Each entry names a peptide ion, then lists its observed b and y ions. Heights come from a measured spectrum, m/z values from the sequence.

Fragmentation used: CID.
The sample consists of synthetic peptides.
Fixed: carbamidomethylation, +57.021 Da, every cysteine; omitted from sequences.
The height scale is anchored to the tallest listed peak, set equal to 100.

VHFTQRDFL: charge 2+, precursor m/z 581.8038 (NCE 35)
237.135  47 <b2>
279.170  2 <y2>
384.203  25 <b3>
385.209  5 <b6++>
390.206  1 <y6++>
394.197  1 <y3>
442.722  15 <b7++>
463.740  1 <y7++>
485.251  3 <b4>
516.257  44 <b8++>
532.270  58 <y8++>
550.298  5 <y4>
613.309  2 <b5>
678.357  6 <y5>
769.410  1 <b6>
779.405  34 <y6>
884.437  4 <b7>
926.473  100 <y7>
1031.506  1 <b8>
1063.532  1 <y8>

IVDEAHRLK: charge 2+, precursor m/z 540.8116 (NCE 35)
213.160  20 <b2>
260.197  16 <y2>
277.182  8 <y4++>
312.701  7 <y5++>
328.187  20 <b3>
333.166  2 <b6++>
377.222  45 <y6++>
411.217  43 <b7++>
416.298  35 <y3>
434.735  100 <y7++>
457.229  19 <b4>
467.759  48 <b8++>
484.270  78 <y8++>
528.266  30 <b5>
553.357  51 <y4>
624.394  49 <y5>
665.325  28 <b6>
753.437  36 <y6>
821.426  23 <b7>
868.464  89 <y7>
934.510  52 <b8>
967.532  6 <y8>

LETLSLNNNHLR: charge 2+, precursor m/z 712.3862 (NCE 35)
243.134  8 <b2>
288.203  12 <y2>
344.182  15 <b3>
384.199  1 <y6++>
425.262  16 <y3>
440.741  4 <y7++>
457.266  3 <b4>
484.257  16 <y8++>
539.305  17 <y4>
540.799  14 <y9++>
544.298  4 <b5>
591.323  95 <y10++>
625.330  1 <b11++>
653.348  24 <y5>
655.844  13 <y11++>
657.382  3 <b6>
767.391  71 <y6>
771.425  3 <b7>
880.475  43 <y7>
885.468  3 <b8>
967.507  100 <y8>
999.511  2 <b9>
1080.591  16 <y9>
1136.569  13 <b10>
1181.639  14 <y10>
1249.654  17 <b11>
1310.681  1 <y11>

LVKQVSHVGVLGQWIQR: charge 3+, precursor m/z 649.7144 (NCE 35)
213.160  6 <b2>
235.160  1 <b4++>
301.674  1 <y4++>
303.178  11 <y2>
328.211  1 <b6++>
341.255  4 <b3>
365.703  3 <y5++>
394.214  1 <y6++>
396.740  12 <b7++>
416.262  13 <y3>
446.274  17 <b8++>
450.756  9 <y7++>
469.313  6 <b4>
474.785  25 <b9++>
500.290  2 <y8++>
524.319  50 <b10++>
568.382  14 <b5>
578.335  7 <y10++>
580.861  90 <b11++>
602.341  24 <y4>
609.372  17 <b12++>
655.414  1 <b6>
673.401  11 <b13++>
690.381  16 <y12++>
730.399  15 <y5>
739.915  13 <y13++>
766.441  15 <b14++>
787.421  100 <y6>
792.473  12 <b7>
803.944  14 <y14++>
822.983  18 <b15++>
867.992  47 <y15++>
887.012  21 <b16++>
891.541  3 <b8>
900.505  31 <y7>
917.526  4 <y16++>
948.562  10 <b9>
999.573  7 <y8>
1047.631  6 <b10>
1056.595  28 <y9>
1155.663  3 <y10>
1160.715  2 <b11>
1217.736  1 <b12>
1292.722  1 <y11>
1379.754  1 <y12>

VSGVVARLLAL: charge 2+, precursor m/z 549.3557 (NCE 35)
187.108  3 <b2>
203.139  23 <y2>
244.129  5 <b3>
293.208  1 <y5++>
316.223  5 <y3>
335.206  1 <b7++>
343.198  18 <b4>
378.261  2 <y7++>
391.748  9 <b8++>
427.795  15 <y8++>
429.307  5 <y4>
442.266  11 <b5>
448.290  37 <b9++>
456.305  1 <y9++>
483.808  85 <b10++>
499.821  3 <y10++>
513.303  5 <b6>
585.408  9 <y5>
656.445  29 <y6>
669.404  10 <b7>
755.514  48 <y7>
782.488  17 <b8>
854.582  5 <y8>
895.572  100 <b9>
911.604  11 <y9>
966.609  13 <b10>
998.636  2 <y10>

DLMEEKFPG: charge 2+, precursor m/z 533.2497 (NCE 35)
173.092  14 <y2>
229.118  10 <b2>
289.153  1 <y5++>
320.160  3 <y3>
360.159  6 <b3>
419.194  24 <y7++>
447.207  10 <b7++>
448.255  15 <y4>
475.736  10 <y8++>
489.201  16 <b4>
495.734  100 <b8++>
577.298  9 <y5>
618.244  13 <b5>
706.341  18 <y6>
746.339  5 <b6>
837.381  12 <y7>
893.407  40 <b7>
950.465  1 <y8>
990.460  1 <b8>

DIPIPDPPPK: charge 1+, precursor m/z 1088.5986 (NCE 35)
326.171  1 <b3>
341.218  9 <y3>
438.271  100 <y4>
439.255  3 <b4>
536.308  1 <b5>
553.298  1 <y5>
650.351  5 <y6>
651.335  1 <b6>
748.388  1 <b7>
763.435  1 <y7>
845.440  1 <b8>
860.488  10 <y8>
942.493  1 <b9>
973.572  12 <y9>

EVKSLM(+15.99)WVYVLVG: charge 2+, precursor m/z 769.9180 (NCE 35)
229.118  1 <b2>
288.192  2 <y3>
352.686  1 <b6++>
357.213  2 <b3>
387.260  1 <y4>
444.245  1 <b4>
445.726  1 <b7++>
495.260  1 <b8++>
550.324  4 <y5>
557.329  1 <b5>
576.792  7 <b9++>
626.326  36 <b10++>
649.392  1 <y6>
682.868  99 <b11++>
704.365  8 <b6>
705.397  3 <y12++>
732.402  100 <b12++>
835.471  1 <y7>
890.444  2 <b7>
989.512  9 <b8>
1095.591  1 <y9>
1152.576  4 <b9>
1182.623  1 <y10>
1251.644  9 <b10>
1310.718  1 <y11>
1364.728  4 <b11>
1409.786  1 <y12>

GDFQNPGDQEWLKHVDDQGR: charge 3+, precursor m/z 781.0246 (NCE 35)
232.140  1 <y2>
238.117  1 <y4++>
320.124  2 <b3>
345.164  1 <y6++>
360.199  7 <y3>
413.694  2 <y7++>
448.183  2 <b4>
475.226  4 <y4>
477.741  2 <y8++>
534.283  1 <y9++>
562.226  7 <b5>
590.253  4 <y5>
627.323  2 <y10++>
659.278  1 <b6>
689.321  3 <y6>
691.844  1 <y11++>
755.873  11 <y12++>
758.347  1 <b13++>
813.387  3 <y13++>
826.380  5 <y7>
831.327  2 <b8>
841.898  7 <y14++>
876.410  3 <b15++>
890.424  100 <y15++>
954.475  2 <y8>
959.385  1 <b9>
1055.467  1 <b18++>
1067.559  1 <y9>
1088.428  1 <b10>
1253.639  1 <y10>
1274.507  1 <b11>
1387.591  1 <b12>
1510.740  1 <y12>
1515.686  1 <b13>

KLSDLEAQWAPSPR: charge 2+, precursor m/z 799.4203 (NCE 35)
242.186  3 <b2>
272.172  9 <y2>
329.218  4 <b3>
359.204  9 <y3>
421.219  2 <y7++>
443.237  3 <b8++>
444.245  22 <b4>
456.257  100 <y4>
521.259  1 <y9++>
527.294  82 <y5>
536.277  5 <b9++>
557.329  12 <b5>
577.801  1 <y10++>
620.322  1 <b11++>
635.315  2 <y11++>
678.831  2 <y12++>
686.372  31 <b6>
712.364  2 <b13++>
713.373  67 <y6>
735.373  5 <y13++>
757.409  20 <b7>
841.432  39 <y7>
885.468  26 <b8>
912.469  89 <y8>
1041.511  71 <y9>
1071.547  44 <b9>
1142.584  90 <b10>
1154.595  72 <y10>
1239.637  5 <b11>
1269.622  16 <y11>
1326.669  7 <b12>
1356.654  65 <y12>
1423.722  2 <b13>
1469.738  25 <y13>

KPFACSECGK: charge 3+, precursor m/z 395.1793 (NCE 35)
147.113  5 <y1>
182.586  2 <y3++>
187.115  8 <b3++>
204.134  4 <y2>
222.634  6 <b4++>
226.155  25 <b2>
247.107  6 <y4++>
290.623  43 <y5++>
302.649  97 <b5++>
346.165  42 <b6++>
364.165  48 <y3>
370.639  38 <y6++>
373.223  79 <b3>
406.157  13 <y7++>
410.687  36 <b7++>
444.261  36 <b4>
479.691  59 <y8++>
490.702  10 <b8++>
493.208  44 <y4>
519.213  25 <b9++>
528.218  19 <y9++>
580.240  100 <y5>
604.291  17 <b5>
691.323  12 <b6>
740.270  2 <y6>
811.307  1 <y7>
820.366  1 <b7>

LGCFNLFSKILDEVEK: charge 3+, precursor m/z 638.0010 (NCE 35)
188.116  1 <y3++>
276.155  2 <y2>
310.150  1 <y5++>
331.143  9 <b3>
366.692  1 <y6++>
375.224  2 <y3>
423.234  1 <y7++>
478.212  2 <b4>
487.282  5 <y8++>
504.266  17 <y4>
530.798  13 <y9++>
534.271  5 <b9++>
590.813  10 <b10++>
592.255  7 <b5>
604.332  24 <y10++>
619.293  36 <y5>
647.355  1 <b11++>
660.874  20 <y11++>
704.868  8 <b12++>
705.339  18 <b6>
717.896  22 <y12++>
732.377  26 <y6>
769.390  2 <b13++>
791.430  60 <y13++>
818.924  2 <b14++>
845.461  13 <y7>
852.407  4 <b7>
871.445  79 <y14++>
883.445  5 <b15++>
899.956  100 <y15++>
939.439  2 <b8>
973.556  1 <y8>
1060.589  2 <y9>
1067.534  4 <b9>
1180.618  2 <b10>
1207.657  1 <y10>
1293.702  1 <b11>
1320.741  1 <y11>
1434.784  1 <y12>

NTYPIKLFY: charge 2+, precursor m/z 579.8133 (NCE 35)
182.081  10 <y1>
216.098  14 <b2>
329.150  7 <y2>
342.210  1 <y5++>
359.200  1 <b6++>
379.161  29 <b3>
390.736  3 <y6++>
415.742  1 <b7++>
442.234  1 <y3>
472.268  13 <y7++>
476.214  1 <b4>
489.276  9 <b8++>
522.792  2 <y8++>
589.298  1 <b5>
683.413  1 <y5>
717.393  2 <b6>
780.465  100 <y6>
830.477  11 <b7>
943.529  32 <y7>
977.545  33 <b8>
1044.576  1 <y8>